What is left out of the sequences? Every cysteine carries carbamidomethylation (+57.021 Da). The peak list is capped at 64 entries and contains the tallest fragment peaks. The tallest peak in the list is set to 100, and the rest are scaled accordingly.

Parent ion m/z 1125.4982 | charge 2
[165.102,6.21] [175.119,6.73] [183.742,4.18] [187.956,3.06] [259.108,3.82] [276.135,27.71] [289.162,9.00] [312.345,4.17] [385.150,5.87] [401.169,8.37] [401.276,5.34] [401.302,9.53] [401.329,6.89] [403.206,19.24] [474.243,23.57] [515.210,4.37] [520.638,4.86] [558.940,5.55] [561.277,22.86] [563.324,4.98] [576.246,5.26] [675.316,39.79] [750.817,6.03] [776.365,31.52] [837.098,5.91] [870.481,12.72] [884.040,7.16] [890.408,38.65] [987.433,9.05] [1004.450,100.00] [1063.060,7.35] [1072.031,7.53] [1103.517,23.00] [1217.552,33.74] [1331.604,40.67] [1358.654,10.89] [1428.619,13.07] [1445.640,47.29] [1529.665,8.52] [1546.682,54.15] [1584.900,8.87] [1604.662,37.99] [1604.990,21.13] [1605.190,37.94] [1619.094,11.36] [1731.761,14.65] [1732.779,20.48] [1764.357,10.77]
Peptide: FQENGQTNNNVNNTNSANNR - 99%
Monoisotopic mass: 2248.9806 Da; Precursor mass error: +0.6 ppm; Share of listed intensity explained: 70%; Cleavages seen: 17 of 19; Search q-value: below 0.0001; Measured neutral mass: 2248.982 Da; Order not shown by the fragments: F1-Q2, E3-N4
Ion assignments:
y9	1004.45
y14	1546.68
y13	1445.64
y12	1331.60
y6	675.32
y8	890.41
y11	1217.55
y7	776.37
b2	276.14
y4	474.24
y10	1103.52
y5	561.28
y16 M+1	1732.78
y3	403.21
y16	1731.76
y13-NH3	1428.62
y9-NH3	987.43
y2	289.16
y14-NH3	1529.67
y1	175.12
b5	576.25
b2-NH3	259.11

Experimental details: Species of origin: Schistosoma mansoni. Sample details: material: esophageal fragment; time: adult, 45 days after mouse infection. Enzymatic digestion was performed using trypsin.